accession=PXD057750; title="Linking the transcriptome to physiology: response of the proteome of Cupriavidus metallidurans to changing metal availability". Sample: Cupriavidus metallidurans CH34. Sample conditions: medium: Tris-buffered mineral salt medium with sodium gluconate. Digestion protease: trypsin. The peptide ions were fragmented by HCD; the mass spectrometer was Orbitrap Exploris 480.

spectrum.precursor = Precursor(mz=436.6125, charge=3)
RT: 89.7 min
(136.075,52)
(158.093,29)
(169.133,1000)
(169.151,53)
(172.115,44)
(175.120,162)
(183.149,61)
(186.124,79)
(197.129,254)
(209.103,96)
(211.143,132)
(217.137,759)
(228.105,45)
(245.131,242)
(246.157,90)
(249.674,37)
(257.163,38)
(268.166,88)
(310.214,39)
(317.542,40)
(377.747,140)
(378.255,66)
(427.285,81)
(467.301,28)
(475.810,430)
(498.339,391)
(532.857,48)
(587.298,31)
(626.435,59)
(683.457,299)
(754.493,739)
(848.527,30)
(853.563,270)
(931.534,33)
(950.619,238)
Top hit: IMLPVAGKPLLR
Confidence in the match: 99%
Mods: none; Formula: C61H110N16O13S; Calculated monoisotopic mass: 1306.8159 Da; Share of listed intensity explained: 91%; Bond coverage: 8 of 11; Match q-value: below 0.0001; Protein: phosphoenolpyruvate mutase (pepM, Q1LMD9); Species: Cupriavidus metallidurans; Order not shown by the fragments: I1-M2, P9-L11
Annotation: 158.093 -> y1-NH3, 169.133 -> internal-PV-CO, 175.120 -> y1, 183.149 -> internal-LP-CO, 186.124 -> internal-GK, 197.129 -> internal-PV, 211.143 -> internal-LP, 217.137 -> a2, 245.131 -> b2, 249.674 -> y4 2+, 257.163 -> internal-AGK, 268.166 -> internal-PVA, 310.214 -> internal-LPV, 317.542 -> y9 3+, 377.747 -> y7 2+, 427.285 -> y8 2+, 467.301 -> y9-NH3 2+, 475.810 -> y9 2+, 498.339 -> y4, 626.435 -> y5, 683.457 -> y6, 754.493 -> y7, 853.563 -> y8, 950.619 -> y9